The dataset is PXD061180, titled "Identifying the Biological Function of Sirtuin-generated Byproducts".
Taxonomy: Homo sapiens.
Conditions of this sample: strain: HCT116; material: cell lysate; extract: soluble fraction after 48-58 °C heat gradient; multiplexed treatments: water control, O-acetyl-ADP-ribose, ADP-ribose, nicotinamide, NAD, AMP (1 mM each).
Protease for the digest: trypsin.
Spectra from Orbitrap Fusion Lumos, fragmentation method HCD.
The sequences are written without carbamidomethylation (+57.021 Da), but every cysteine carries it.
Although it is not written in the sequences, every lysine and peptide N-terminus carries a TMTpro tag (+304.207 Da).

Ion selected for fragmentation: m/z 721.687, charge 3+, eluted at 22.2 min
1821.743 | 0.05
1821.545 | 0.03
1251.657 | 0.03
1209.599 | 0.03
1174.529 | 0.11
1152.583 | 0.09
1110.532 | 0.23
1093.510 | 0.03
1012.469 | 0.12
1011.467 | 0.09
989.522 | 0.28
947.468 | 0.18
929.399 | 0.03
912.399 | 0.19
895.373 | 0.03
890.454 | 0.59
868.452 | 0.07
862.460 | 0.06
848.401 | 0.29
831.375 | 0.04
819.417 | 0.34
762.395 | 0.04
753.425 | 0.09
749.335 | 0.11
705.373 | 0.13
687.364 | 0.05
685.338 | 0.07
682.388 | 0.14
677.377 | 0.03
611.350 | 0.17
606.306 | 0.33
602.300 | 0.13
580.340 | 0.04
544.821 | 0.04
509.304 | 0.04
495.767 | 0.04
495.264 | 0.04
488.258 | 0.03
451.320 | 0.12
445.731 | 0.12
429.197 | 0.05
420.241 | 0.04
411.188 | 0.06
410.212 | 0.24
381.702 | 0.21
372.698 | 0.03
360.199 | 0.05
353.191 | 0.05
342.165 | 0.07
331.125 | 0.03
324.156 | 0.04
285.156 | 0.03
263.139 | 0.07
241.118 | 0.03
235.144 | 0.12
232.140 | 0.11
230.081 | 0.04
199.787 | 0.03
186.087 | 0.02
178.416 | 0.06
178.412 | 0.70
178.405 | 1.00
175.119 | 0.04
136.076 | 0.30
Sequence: DGEVGGAVYVYM[+15.9949]NQQGR, 99%
PTMs: oxidation on M12; Chemical formula: C86[13C]7H144N24[15N]2O31S; Matched intensity: 52%; Backbone bonds with an ion: 15 of 16; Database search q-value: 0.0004; Protein: Integrin alpha-6 (ITGA6, P23229); Protein positions: 383-399
Peaks accounted for:
1821.743 | 0.05 unknown
1821.545 | 0.03 unknown
1251.657 | 0.03 b10+
1209.599 | 0.03 y10-CH4SO+
1174.529 | 0.11 y9+
1152.583 | 0.09 b9+
1110.532 | 0.23 y9-CH4SO+
1093.510 | 0.03 unknown
1012.469 | 0.12 y8+ iso1
1011.467 | 0.09 y8+
989.522 | 0.28 b8+
947.468 | 0.18 y8-CH4SO+
929.399 | 0.03 unknown
912.399 | 0.19 y7+
895.373 | 0.03 y7-NH3+
890.454 | 0.59 b7+
868.452 | 0.07 unknown
862.460 | 0.06 a7+
848.401 | 0.29 y7-CH4SO+
831.375 | 0.04 unknown
819.417 | 0.34 b6+
762.395 | 0.04 b5+
753.425 | 0.09 unknown
749.335 | 0.11 y6+
705.373 | 0.13 b4+
687.364 | 0.05 b4-H2O+
685.338 | 0.07 y6-CH4SO+
682.388 | 0.14 unknown
677.377 | 0.03 a4+
611.350 | 0.17 unknown
606.306 | 0.33 b3+
602.300 | 0.13 y5+
580.340 | 0.04 unknown
544.821 | 0.04 unknown
509.304 | 0.04 unknown
495.767 | 0.04 unknown
495.264 | 0.04 unknown
488.258 | 0.03 y4+
451.320 | 0.12 unknown
445.731 | 0.12 unknown
429.197 | 0.05 unknown
420.241 | 0.04 b1+
411.188 | 0.06 unknown
410.212 | 0.24 unknown
381.702 | 0.21 unknown
372.698 | 0.03 unknown
360.199 | 0.05 y3+
353.191 | 0.05 unknown
342.165 | 0.07 unknown
331.125 | 0.03 unknown
324.156 | 0.04 unknown
285.156 | 0.03 internal VGGA
263.139 | 0.07 unknown
241.118 | 0.03 unknown
235.144 | 0.12 unknown
232.140 | 0.11 y2+
230.081 | 0.04 unknown
199.787 | 0.03 unknown
186.087 | 0.02 internal GGA
178.416 | 0.06 unknown
178.412 | 0.70 unknown
178.405 | 1.00 unknown
175.119 | 0.04 y1+
136.076 | 0.30 immonium Y